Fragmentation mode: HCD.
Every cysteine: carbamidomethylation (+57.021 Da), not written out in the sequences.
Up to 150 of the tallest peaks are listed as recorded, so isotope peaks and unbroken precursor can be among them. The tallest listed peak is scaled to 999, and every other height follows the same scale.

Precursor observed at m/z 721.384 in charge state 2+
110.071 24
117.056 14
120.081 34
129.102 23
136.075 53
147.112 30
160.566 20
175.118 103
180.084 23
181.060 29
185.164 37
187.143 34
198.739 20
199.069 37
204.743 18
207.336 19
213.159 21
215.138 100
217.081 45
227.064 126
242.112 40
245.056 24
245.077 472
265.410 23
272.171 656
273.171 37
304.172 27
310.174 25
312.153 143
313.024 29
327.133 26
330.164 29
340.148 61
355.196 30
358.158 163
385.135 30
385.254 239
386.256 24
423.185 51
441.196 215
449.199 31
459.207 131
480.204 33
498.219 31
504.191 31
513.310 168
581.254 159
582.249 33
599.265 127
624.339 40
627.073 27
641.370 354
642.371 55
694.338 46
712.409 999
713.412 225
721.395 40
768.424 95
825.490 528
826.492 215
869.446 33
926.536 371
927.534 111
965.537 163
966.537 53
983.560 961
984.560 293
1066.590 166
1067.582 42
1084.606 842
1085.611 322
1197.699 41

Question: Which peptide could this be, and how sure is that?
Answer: EDITGTLAQQLPR
Reliability: 0.99
Other possibilities: none close

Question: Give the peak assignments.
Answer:
175.118	y1
187.143	int. IT-CO
215.138	int. IT
217.081	a2
227.064	b2-H2O
245.077	b2
272.171	y2
273.171	y2 M+1
330.164	a3
340.148	b3-H2O
358.158	b3
385.254	y3
386.256	y3 M+1
441.196	b4-H2O
459.207	b4
498.219	b5-H2O
513.310	y4
599.265	b6-H2O
624.339	y5-NH3
641.370	y5
642.371	y5 M+1
712.409	y6
713.412	y6 M+1
825.490	y7
826.492	y7 M+1
926.536	y8
927.534	y8 M+1
983.560	y9
984.560	y9 M+1
1066.590	y10-H2O
1084.606	y10
1085.611	y10 M+1
1197.699	y11